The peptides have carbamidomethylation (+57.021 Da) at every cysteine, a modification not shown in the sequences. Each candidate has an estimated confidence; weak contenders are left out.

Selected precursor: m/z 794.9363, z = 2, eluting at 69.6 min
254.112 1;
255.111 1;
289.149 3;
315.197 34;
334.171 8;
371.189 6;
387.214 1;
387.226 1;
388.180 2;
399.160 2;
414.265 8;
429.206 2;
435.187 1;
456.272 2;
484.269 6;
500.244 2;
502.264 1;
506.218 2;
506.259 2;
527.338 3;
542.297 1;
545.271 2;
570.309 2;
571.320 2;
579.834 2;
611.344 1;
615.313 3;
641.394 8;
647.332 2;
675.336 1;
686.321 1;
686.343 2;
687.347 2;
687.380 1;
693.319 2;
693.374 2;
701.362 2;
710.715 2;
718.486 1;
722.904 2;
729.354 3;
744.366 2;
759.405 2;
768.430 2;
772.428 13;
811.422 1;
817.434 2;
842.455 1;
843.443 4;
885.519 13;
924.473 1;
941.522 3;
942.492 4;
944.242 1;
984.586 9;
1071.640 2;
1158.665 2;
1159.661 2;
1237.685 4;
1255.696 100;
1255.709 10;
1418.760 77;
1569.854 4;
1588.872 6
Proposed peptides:
1. AVYPSSVLMNIVPAK	good
2. AVYPSSVLMNVLPAK	speculative
Formula: C73H121N17O20S; Monoisotopic mass: 1587.8695 Da; Error: -7.2 ppm; Explained intensity: 56%; Bonds covered: 11 of 14; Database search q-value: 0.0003; Precursor neutral mass: 1587.858 Da
Marked peaks under the best match: 315.197: y3 | 414.265: y4 | 641.394: y6 | 772.428: y7 | 885.519: y8 | 984.586: y9 | 1071.640: y10 | 1158.665: y11 | 579.834: y11++ | 1255.709: y12 | 1418.760: y13 | 759.405: y14++ | 334.171: b3 | 817.434: b8 | 571.320: y11-NH3++ | 1237.685: y12-H2O | 701.362: y13-NH3++ | 500.244: b5-H2O | 686.343: b7-H2O | 1588.872: prec | 371.189: internal PSSV | 435.187: internal YPSS | 484.269: internal PSSVL | 615.313: internal PSSVLM | 1159.661: y11 isotope

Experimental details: Peptides were produced with trypsin as the protease.